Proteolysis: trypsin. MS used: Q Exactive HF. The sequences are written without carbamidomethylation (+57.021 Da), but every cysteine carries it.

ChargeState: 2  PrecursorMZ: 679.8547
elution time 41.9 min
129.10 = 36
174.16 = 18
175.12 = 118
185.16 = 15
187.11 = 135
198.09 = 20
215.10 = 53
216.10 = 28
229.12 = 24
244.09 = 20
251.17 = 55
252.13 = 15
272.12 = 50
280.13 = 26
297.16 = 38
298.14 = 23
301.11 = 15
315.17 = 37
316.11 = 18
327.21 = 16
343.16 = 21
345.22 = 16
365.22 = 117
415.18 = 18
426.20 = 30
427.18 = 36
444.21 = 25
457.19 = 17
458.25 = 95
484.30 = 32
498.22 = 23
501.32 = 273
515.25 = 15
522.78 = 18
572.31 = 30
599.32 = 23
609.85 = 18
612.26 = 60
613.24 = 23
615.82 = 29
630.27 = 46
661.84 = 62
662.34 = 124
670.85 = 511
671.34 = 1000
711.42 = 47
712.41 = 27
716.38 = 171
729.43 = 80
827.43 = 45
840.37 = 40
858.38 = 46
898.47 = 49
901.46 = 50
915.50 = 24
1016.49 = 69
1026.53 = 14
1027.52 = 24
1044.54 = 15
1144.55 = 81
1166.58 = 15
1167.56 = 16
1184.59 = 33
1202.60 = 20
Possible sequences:
1. QSVRTPDDVVSR (tentative)
Precursor neutral mass: 1357.695 Da
Labelled peaks:
m/z 175.12: y1
m/z 187.11: internal SV
m/z 198.09: b2-H2O
m/z 216.10: b2
m/z 297.16: b3-H2O
m/z 298.14: b3-NH3
m/z 315.17: b3
m/z 427.18: internal PDDV
m/z 522.78: y9++
m/z 615.82: y11++
m/z 670.85: prec-H2O++
m/z 671.34: prec-NH3++
m/z 1026.53: y9-H2O
m/z 1027.52: y9-NH3
m/z 1044.54: y9
m/z 1166.58: b11-H2O
m/z 1167.56: b11-NH3
m/z 1184.59: b11
Likely also present: DVGADGQPTEELK (2+, m/z 679.82): b2 215.10, b3 272.12, b4 343.16, y6 716.38, y8 901.46, y9 1016.49, y11 1144.55